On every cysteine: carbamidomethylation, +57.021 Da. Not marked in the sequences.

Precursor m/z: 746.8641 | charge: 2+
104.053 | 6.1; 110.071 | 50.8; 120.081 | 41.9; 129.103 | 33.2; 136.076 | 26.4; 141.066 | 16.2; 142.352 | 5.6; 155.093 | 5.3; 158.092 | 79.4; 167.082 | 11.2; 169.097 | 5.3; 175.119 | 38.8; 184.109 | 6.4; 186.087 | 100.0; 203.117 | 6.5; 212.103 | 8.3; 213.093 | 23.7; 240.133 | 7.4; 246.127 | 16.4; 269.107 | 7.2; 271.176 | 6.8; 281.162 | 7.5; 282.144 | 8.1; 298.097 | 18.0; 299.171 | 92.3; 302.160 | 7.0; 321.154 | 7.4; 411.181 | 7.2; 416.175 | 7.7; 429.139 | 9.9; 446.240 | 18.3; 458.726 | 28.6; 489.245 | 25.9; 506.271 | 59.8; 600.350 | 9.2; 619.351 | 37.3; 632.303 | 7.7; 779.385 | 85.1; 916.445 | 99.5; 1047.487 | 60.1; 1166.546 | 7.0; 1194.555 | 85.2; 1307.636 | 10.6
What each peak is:
* 104.053 = M immonium
* 110.071 = H immonium
* 120.081 = F immonium
* 136.076 = Y immonium
* 158.092 = a2
* 169.097 = PA internal
* 175.119 = y1
* 186.087 = b2
* 269.107 = MH internal
* 271.176 = a3
* 281.162 = b3-H2O
* 282.144 = b3-NH3
* 298.097 = HC internal
* 299.171 = b3
* 321.154 = y2-NH3
* 411.181 = HCL internal
* 416.175 = FMH internal
* 429.139 = MHC internal
* 446.240 = b4
* 458.726 = y7 2+
* 489.245 = y4-NH3
* 506.271 = y4
* 619.351 = y5
* 779.385 = y6
* 916.445 = y7
* 1047.487 = y8
* 1194.555 = y9
* 1307.636 = y10
ID: NAIFMHCLPAYR (99%)
Precursor mass error: +1.4 ppm; Share of listed intensity explained: 86%; Cleavages seen: 8 of 11; Neutral mass: 1491.714 Da; Residues whose order the peaks leave open: N1-A2, P9-Y11

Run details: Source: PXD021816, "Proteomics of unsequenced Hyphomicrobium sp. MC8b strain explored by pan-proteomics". Taxon: Hyphomicrobium sp. MC8b. Recorded for this sample: strain: MC8b; material: cells; medium: mineral minimal medium; time: exponential phase; genome: PRJEB40967. The protein sample was treated with trypsin for digestion. Instrument for these spectra: Q Exactive HF.